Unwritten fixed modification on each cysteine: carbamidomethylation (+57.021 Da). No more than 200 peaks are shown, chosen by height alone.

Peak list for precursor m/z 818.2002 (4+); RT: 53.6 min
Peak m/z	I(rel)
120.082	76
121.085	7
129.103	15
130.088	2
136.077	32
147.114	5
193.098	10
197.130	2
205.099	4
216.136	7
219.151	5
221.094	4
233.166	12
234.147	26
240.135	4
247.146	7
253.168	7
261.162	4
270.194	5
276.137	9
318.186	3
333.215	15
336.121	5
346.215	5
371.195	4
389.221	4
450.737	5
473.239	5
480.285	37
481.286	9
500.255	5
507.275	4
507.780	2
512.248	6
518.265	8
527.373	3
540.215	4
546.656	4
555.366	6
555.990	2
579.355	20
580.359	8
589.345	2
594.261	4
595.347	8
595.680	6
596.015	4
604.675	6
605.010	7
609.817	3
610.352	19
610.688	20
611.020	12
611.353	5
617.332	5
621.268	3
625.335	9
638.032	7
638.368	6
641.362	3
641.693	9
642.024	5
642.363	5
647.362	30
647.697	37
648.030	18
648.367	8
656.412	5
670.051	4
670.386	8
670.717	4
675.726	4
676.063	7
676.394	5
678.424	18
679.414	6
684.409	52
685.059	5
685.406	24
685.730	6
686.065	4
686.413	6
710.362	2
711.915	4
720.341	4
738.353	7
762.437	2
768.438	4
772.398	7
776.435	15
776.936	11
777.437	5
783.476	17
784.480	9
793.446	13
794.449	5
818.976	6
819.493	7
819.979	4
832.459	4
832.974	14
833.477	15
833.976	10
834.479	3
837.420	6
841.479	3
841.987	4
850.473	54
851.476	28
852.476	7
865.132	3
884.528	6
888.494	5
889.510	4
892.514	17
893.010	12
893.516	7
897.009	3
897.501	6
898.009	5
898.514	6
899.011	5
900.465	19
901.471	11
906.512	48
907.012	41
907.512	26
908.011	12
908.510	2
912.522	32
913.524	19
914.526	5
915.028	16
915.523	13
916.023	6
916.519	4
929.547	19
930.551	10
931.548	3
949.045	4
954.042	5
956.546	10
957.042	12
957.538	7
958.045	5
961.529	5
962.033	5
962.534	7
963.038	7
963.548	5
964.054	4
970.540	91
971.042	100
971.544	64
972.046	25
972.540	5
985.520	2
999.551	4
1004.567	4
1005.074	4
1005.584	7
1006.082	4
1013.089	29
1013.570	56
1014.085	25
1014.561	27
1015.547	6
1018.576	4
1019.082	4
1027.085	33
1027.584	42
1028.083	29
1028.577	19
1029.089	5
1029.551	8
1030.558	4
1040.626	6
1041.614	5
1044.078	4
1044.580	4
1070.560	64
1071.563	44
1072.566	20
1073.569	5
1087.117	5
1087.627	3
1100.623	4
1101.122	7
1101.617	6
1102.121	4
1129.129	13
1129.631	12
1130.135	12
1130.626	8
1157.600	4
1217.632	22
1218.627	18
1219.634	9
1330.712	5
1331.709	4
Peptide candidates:
1. IRVSVEVEKPREELFQLFGYGDVVFVSK 99%
Chemical formula: C152H237N37O43
Intensity explained: 71%
Cleavages seen: 22 of 27
Source protein: Ketohexokinase (KHK, P50053)
Protein's organism: Homo sapiens
Order not shown by the fragments: I1-R2, V3-V5, P10-E12
Annotation:
immonium F 120.082
immonium F M+1 121.085
y1-H2O 129.103
y1-NH3 130.088
immonium Y 136.077
y1 147.114
internal GY-CO 193.098
internal FG 205.099
y2-H2O 216.136
internal VF-CO 219.151
internal GY 221.094
internal LF-CO 233.166
y2 234.147
internal VF 247.146
b2-NH3 253.168
internal LF 261.162
b2 270.194
internal FQ 276.137
internal LFG 318.186
y3 333.215
internal YGD 336.121
internal VVF 346.215
internal GDVV 371.195
internal LFQ 389.221
y4 480.285
y4 M+1 481.286
y9^2 507.275
y9^2 M+1 507.780
internal PREE 512.248
internal ELFQ 518.265
a5 527.373
b5 555.366
y5 579.355
y5 M+1 580.359
b15^3 604.675
b15^3 M+1 605.010
internal PREEL 625.335
b16^3 647.362
b16^3 M+1 647.697
b16^3 M+2 648.030
b16^3 M+3 648.367
a6 656.412
y6 678.424
b6 684.409
b17^3 685.059
b6 M+1 685.406
b6 M+2 686.413
b12^2 711.915
b13^2 776.435
b13^2 M+1 776.936
b13^2 M+2 777.437
b7 783.476
b7 M+1 784.480
y7 793.446
y7 M+1 794.449
y8-H2O 832.459
b14^2 832.974
b14^2 M+1 833.477
b14^2 M+2 833.976
b14^2 M+3 834.479
y8 850.473
y8 M+1 851.476
y8 M+2 852.476
a8 884.528
b15-H2O^2 897.501
b15-H2O^2 M+1 898.009
b15-H2O^2 M+2 898.514
b15-H2O^2 M+3 899.011
b15^2 906.512
b15^2 M+1 907.012
b15^2 M+2 907.512
b15^2 M+3 908.011
b8 912.522
b8 M+1 913.524
b8 M+2 914.526
b16-H2O^2 961.529
b16-H2O^2 M+1 962.033
b16-H2O^2 M+2 962.534
b16-H2O^2 M+3 963.038
b16^2 970.540
b16^2 M+1 971.042
b16^2 M+2 971.544
b16^2 M+3 972.046
b17-NH3^2 1018.576
b17-NH3^2 M+1 1019.082
b17^2 1027.085
b17^2 M+1 1027.584
b17^2 M+2 1028.083
b17^2 M+3 1028.577
b9 1040.626
y10 1070.560
y10 M+1 1071.563
y10 M+2 1072.566
y10 M+3 1073.569
b18^2 1100.623
b18^2 M+1 1101.122
b18^2 M+2 1101.617
b18^2 M+3 1102.121
b19^2 1129.129
b19^2 M+1 1129.631
b19^2 M+2 1130.135
y11 1217.632
y11 M+1 1218.627
y11 M+2 1219.634
y12 1330.712
y12 M+1 1331.709

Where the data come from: The sample was prepared from Homo sapiens. Peptides were produced with trypsin as the protease. Fragmentation: HCD.